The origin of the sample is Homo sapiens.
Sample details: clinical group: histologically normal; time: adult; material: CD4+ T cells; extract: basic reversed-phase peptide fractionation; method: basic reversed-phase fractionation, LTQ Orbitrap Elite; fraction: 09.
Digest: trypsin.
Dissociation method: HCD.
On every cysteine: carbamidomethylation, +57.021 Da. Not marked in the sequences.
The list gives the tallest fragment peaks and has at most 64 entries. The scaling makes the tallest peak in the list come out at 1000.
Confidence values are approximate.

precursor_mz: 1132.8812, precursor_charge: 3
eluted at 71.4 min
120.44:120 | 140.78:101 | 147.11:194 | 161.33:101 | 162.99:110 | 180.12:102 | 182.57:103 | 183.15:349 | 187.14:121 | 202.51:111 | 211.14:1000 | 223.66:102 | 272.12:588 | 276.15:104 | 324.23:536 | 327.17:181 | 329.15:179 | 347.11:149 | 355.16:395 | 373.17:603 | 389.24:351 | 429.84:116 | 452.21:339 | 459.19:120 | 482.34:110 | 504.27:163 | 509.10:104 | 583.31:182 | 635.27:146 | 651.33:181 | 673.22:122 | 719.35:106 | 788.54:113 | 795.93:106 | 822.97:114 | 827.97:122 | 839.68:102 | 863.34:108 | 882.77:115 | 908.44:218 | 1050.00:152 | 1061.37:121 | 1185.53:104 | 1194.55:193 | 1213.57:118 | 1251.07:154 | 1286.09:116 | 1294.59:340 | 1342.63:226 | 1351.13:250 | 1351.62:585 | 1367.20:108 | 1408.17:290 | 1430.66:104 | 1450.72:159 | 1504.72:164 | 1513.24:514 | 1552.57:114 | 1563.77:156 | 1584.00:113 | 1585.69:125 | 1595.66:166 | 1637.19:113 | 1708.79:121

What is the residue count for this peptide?
28 residues.

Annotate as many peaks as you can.
| m/z | ion |
|---|---|
| 147.11 | y(1) |
| 272.12 | b(2) |
| 276.15 | y(2) |
| 324.23 | PLI internal |
| 355.16 | b(3)-H2O |
| 373.17 | b(3) |
| 389.24 | y(3) |
| 452.21 | b(4)-H2O |
| 504.27 | y(4) |
| 583.31 | b(5) |
| 651.33 | y(5) |
| 908.44 | y(7) |
| 1050.00 | y(17)^2 |
| 1185.53 | y(19)-NH3^2 |
| 1251.07 | y(20)^2 |
| 1294.59 | y(21)^2 |
| 1351.13 | y(22)^2 |
| 1351.62 | y(22)^2 isotope |
| 1450.72 | y(12) |
| 1708.79 | y(14) |

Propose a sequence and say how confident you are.
(carb)-DLTPLILSNCQYQVEEGRETVQEFDLEK [secure, 99%]

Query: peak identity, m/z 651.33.
Ion: y(5). m/z: 651.33. Corresponds to the last 5 residues (FDLEK), charge 1+.

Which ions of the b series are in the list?
b2, b3 and b5.

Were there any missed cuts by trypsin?
1 in total, after R18.